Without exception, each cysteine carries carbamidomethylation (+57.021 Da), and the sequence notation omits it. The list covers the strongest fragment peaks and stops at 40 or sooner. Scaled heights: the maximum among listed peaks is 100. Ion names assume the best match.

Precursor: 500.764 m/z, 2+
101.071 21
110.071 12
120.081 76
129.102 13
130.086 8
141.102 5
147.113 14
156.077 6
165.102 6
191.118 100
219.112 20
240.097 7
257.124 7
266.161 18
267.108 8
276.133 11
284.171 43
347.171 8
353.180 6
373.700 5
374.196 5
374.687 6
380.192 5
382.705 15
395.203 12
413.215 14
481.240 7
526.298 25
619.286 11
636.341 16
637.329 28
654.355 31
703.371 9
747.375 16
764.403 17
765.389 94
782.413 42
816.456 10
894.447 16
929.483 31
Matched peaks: y1 +K 147.113, y2 +H 284.171, y3 +E 413.215, y4 +L 526.298, y5 +Q 654.355, y6 +Q 782.413, y7 +F 929.483, b2 +AF 219.112, b3 +Q 347.171, y1-H2O 129.102, y1-NH3 130.086, y2-H2O 266.161, y3-H2O 395.203, y5-H2O 636.341, y5-NH3 637.329, y6-H2O 764.403, y6-NH3 765.389, y6-H2O++ 382.705, a2 191.118, internal-QQ 257.124, internal-EH 267.108, internal-FQ 276.133, internal-LEH 380.192, immonium Q 101.071, immonium H 110.071, immonium F 120.081
Peptide call: AFQQLEHK
Estimated confidence: high, 99%
Molecular formula: C45H69N13O13
Monoisotopic mass: 999.5138 Da
Bond coverage: 7 of 7
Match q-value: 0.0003
Observed mass: 999.513 Da
Residues the ladder does not order: none

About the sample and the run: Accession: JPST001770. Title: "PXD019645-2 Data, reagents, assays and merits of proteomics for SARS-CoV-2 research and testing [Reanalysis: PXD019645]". Proteolysis was carried out with trypsin. Recorded on Orbitrap Fusion Lumos.